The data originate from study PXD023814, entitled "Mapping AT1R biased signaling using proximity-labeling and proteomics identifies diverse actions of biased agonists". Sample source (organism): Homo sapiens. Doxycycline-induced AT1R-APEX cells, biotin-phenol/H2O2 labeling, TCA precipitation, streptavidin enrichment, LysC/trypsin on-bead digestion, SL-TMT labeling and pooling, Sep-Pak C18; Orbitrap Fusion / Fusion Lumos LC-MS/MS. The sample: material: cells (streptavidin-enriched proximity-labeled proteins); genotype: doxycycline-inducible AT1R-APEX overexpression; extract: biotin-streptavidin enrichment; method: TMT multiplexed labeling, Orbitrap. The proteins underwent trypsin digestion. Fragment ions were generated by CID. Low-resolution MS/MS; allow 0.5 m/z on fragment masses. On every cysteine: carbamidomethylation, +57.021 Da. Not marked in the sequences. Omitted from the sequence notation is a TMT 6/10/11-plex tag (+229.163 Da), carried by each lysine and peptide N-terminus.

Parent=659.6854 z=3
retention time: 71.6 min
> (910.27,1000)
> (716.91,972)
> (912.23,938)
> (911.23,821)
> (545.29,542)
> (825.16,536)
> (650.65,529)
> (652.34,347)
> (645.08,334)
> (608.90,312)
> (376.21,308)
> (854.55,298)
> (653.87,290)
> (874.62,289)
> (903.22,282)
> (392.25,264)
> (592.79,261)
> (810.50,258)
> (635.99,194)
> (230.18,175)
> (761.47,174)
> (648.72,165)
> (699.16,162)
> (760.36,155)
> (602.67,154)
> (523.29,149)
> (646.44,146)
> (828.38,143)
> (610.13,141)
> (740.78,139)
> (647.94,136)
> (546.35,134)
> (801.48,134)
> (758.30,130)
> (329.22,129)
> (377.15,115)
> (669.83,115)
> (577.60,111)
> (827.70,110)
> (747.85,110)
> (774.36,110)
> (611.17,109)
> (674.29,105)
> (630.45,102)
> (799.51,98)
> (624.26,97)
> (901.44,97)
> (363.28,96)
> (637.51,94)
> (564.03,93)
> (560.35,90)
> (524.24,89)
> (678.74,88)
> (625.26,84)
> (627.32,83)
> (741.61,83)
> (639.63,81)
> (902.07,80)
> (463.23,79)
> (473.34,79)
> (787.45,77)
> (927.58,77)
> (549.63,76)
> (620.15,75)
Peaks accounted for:
376.21,y1
463.23,y2
761.47,y5
912.23,y6
652.34,y9++
716.91,y10++
774.36,y11++
825.16,y12++
329.22,b1
545.29,b3
674.29,b4
608.90,b8++
801.48,b12++
787.45,b5-H2O
653.87,p-H2O+++
546.35,b3 isotope
Top candidate: VTDEMFLEALNSK, carrying a sodium ion in place of a proton (+21.982 Da) at an undetermined site, probability 0.90
Protein: Unconventional myosin-Id (MYO1D, O94832)
Organism: Homo sapiens
Precursor neutral mass: 1976.034 Da